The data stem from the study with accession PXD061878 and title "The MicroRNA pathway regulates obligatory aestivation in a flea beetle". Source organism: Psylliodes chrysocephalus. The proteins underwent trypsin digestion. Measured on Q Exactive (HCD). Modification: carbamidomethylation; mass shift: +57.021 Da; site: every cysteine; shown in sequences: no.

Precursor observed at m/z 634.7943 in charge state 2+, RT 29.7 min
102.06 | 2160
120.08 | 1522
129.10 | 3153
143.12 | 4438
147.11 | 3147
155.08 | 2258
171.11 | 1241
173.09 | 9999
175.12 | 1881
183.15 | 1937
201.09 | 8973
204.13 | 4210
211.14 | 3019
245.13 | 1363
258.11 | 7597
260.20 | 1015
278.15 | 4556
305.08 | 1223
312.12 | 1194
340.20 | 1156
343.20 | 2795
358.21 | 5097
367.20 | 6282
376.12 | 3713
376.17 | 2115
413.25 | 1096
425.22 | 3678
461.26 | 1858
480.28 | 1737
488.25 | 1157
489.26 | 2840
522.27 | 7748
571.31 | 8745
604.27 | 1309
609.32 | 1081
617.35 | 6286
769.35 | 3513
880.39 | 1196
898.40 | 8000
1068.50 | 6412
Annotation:
* 147.11 = y1 +K
* 204.13 = y2 +G
* 367.20 = y3 +Y
* 480.28 = y4 +I
* 609.32 = y5 +E
* 769.35 = y6 +C
* 898.40 = y7 +E
* 1068.50 = y9 +GI
* 201.09 = b2 +AE
* 258.11 = b3 +G
* 129.10 = y1-H2O
* 880.39 = y7-H2O
* 173.09 = a2
* 143.12 = int GI-CO
* 171.11 = int GI
* 102.06 = Imm-E
Sequence: AEGIECEIYGK
Chance of being right: 99%
Calculated monoisotopic mass: 1267.5755 Da
Precursor error: -1.1 ppm
Backbone bonds with an ion: 9 of 10
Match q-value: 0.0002
Protein match: cystathionine beta-synthase (PSYICH_LOCUS253, A0A9P0G437)
Residues: 69-79
Precursor neutral mass: 1267.574 Da